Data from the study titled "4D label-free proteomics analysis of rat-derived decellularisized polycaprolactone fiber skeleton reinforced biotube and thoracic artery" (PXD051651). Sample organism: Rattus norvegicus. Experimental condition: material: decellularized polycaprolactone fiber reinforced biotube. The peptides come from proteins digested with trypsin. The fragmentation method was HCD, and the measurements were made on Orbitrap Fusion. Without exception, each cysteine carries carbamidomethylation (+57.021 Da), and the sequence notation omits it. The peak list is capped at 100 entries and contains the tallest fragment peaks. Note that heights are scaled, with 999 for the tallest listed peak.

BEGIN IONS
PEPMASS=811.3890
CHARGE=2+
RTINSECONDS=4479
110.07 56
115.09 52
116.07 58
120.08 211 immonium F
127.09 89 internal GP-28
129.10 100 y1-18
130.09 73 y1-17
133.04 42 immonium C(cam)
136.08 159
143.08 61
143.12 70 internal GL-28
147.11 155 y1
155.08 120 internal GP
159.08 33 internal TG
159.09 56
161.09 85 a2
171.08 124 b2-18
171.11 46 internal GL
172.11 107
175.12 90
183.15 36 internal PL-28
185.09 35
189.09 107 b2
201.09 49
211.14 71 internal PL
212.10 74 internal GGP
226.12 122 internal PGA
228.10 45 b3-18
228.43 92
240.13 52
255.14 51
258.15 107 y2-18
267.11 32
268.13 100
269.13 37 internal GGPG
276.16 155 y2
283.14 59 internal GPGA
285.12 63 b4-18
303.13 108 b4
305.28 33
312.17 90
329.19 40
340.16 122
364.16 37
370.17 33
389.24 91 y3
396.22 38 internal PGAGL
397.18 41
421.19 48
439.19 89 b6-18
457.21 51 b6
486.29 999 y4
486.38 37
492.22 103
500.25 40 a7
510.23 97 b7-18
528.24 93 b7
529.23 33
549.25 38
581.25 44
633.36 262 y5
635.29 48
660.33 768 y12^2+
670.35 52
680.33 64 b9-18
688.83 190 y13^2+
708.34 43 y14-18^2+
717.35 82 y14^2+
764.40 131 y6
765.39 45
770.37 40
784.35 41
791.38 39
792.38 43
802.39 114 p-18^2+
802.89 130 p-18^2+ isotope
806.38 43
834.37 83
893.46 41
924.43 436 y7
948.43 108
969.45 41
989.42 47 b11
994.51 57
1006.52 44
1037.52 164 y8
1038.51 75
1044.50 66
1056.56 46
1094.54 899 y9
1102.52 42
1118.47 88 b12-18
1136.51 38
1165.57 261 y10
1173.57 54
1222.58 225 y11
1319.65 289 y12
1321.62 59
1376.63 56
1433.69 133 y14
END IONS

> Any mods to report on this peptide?
Negative.

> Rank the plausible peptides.
STGGPGAGLCMFPLEK - 99%

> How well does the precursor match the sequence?
Since the calculated m/z is 811.3893, the error works out to -0.3 ppm.

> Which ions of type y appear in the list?
y1, y2, y3, y4, y5, y6, y7, y8, y9, y10, y11, y12, y13 and y14.

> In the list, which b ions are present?
b2, b4, b6, b7 and b11.